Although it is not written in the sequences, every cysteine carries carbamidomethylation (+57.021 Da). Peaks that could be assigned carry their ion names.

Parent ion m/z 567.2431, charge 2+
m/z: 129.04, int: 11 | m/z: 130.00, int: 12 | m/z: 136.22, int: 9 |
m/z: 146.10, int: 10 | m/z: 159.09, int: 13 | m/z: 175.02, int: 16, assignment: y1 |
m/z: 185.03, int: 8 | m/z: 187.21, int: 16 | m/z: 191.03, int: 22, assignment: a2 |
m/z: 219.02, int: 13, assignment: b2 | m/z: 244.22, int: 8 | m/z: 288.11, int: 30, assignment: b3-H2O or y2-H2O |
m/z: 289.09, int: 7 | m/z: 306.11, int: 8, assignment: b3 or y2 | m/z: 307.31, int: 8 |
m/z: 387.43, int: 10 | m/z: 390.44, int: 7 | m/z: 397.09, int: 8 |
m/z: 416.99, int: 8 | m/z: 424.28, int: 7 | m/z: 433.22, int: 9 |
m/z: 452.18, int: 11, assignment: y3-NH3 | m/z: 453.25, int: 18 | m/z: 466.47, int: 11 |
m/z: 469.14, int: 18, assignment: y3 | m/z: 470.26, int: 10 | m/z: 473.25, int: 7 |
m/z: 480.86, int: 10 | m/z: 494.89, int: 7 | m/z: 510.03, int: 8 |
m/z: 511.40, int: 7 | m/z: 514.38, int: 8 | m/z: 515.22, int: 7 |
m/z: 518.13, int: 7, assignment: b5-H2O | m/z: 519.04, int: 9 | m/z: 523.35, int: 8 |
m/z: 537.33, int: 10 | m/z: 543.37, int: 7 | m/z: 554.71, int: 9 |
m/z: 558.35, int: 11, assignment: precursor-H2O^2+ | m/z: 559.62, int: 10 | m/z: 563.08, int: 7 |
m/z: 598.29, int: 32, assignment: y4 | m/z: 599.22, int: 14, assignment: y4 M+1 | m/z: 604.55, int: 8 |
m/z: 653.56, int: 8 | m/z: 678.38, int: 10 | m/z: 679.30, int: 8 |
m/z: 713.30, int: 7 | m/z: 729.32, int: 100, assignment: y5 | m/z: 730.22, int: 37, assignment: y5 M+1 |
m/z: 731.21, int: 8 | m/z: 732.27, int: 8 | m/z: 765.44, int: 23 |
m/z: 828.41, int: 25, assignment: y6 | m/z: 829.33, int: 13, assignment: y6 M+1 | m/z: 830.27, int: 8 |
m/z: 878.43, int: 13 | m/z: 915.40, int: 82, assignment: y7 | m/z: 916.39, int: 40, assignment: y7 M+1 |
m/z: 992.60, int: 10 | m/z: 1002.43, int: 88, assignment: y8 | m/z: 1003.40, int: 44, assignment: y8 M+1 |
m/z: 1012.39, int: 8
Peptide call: MSSVMEYMR
Confidence in the match: 0.99
Competing matches: n/a
Elemental formula: C46H76N12O15S3
Calculated mass: 1132.4715 Da
Mass error: +0.1 ppm
Bond coverage: 7 of 8
Species: Arabidopsis thaliana
Precursor neutral mass: 1132.472 Da
Order not shown by the fragments: Y7-M8

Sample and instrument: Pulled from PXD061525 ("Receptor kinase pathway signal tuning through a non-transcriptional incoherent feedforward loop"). The material is from Arabidopsis thaliana. Conditions of this sample: treatment: CLE45 peptide; material: roots; dose: 20 nM; time: 3 h treatment; extract: anti-GFP immunoprecipitate, gel lane 15-250 kDa. Proteins were cut into peptides with trypsin. Run on Orbitrap Fusion. Fragment tolerance: 0.5 m/z.